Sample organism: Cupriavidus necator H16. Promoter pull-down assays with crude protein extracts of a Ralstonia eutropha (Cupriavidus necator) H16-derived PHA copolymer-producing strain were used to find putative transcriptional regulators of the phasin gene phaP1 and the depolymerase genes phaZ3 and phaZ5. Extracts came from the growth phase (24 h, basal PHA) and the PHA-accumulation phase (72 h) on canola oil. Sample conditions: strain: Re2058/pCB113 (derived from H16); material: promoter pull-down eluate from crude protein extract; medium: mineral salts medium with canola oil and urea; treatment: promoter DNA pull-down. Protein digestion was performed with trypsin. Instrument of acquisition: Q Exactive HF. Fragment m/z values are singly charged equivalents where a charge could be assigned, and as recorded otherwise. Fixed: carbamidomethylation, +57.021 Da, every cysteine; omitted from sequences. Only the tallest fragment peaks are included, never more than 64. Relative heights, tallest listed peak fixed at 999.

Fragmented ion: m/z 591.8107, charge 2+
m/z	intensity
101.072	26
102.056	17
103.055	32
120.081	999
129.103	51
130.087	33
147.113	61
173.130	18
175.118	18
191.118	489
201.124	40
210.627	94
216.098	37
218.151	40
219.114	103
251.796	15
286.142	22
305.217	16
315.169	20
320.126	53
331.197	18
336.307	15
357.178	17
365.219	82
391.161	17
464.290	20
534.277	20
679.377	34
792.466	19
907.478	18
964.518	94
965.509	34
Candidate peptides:
- AFGDLSQVFAK (confidence 0.99)
PTMs: none
Error: -1.0 ppm
Explained intensity: 88%
Bonds covered: 8 of 10
Peak identities: immonium Q at 101.072; immonium F at 120.081; y1-H2O at 129.103; y1-NH3 at 130.087; y1 at 147.113; a2 at 191.118; y2-NH3 at 201.124; SQ internal at 216.098; y2 at 218.151; b2 at 219.114; GDL internal at 286.142; SQV internal at 315.169; FGD internal at 320.126; y3 at 365.219; b4 at 391.161; y4 at 464.290; y6 at 679.377; y7 at 792.466; y8 at 907.478; y9 at 964.518